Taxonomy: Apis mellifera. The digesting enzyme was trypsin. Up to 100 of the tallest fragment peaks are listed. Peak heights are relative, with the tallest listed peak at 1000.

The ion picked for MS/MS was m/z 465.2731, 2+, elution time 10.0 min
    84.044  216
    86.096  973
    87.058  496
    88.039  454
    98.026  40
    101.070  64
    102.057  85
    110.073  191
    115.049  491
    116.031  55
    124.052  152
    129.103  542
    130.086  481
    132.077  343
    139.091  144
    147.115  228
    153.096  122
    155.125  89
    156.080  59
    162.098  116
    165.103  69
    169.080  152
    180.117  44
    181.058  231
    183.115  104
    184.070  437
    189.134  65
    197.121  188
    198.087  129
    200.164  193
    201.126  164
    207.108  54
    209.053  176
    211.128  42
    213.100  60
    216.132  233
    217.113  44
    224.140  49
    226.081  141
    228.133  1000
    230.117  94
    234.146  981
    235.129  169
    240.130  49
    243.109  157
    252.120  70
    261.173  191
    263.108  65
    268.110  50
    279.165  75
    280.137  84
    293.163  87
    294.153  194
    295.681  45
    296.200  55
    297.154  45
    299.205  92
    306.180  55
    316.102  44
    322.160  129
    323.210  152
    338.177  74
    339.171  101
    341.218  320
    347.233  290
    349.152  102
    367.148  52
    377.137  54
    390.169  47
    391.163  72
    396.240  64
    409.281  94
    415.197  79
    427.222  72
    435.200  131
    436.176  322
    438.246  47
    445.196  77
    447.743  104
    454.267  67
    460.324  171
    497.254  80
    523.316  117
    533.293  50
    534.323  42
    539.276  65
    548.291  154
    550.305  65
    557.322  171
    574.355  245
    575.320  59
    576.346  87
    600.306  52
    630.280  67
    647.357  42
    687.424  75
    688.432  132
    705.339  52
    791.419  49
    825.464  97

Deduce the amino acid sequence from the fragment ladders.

Neutral mass 928.532 Da (precursor m/z 465.2731, 2+).

y series, read from the C-terminus, starting from water plus a proton (19.018):
y1 147.115: +128.097 = K
y2 234.146: +87.031 = S
y3 347.233: +113.087 = L/I
y4 460.324: +113.091 = L/I
y5 574.355: +114.031 = N
y6 687.424: +113.069 = L/I
What is left from the last y ion to MH+: 242.11 = a gap consistent with E + L/I, or N + Q

Reading, N- to C-terminus: [242.11]LNLLSK (unresolved stretches are given as masses). I and L are not distinguished.

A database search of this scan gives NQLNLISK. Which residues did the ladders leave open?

242.11: NQ, 242.102 by calculation
The peptide's calculated mass is 928.534 Da.

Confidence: 99%
Explained peaks:
- y(1) +K, 147.12
- y(2) +S, 234.15
- y(3) +I, 347.23
- y(4) +L, 460.32
- y(5) +N, 574.36
- y(6) +L, 687.42
- b(2) +NQ, 243.11
- y(1)-H2O, 129.10
- y(1)-NH3, 130.09
- y(2)-H2O, 216.13
- y(2)-NH3, 217.11
- y(5)-NH3, 557.32
- y(5)-NH3(2+), 279.17
- b(2)-NH3, 226.08
- b(3)-H2O, 338.18
- b(3)-NH3, 339.17
- a(1), 87.06
- internal-LNL, 341.22
- immonium Q-NH3, 84.04
- immonium L/I, 86.10
- immonium Q, 101.07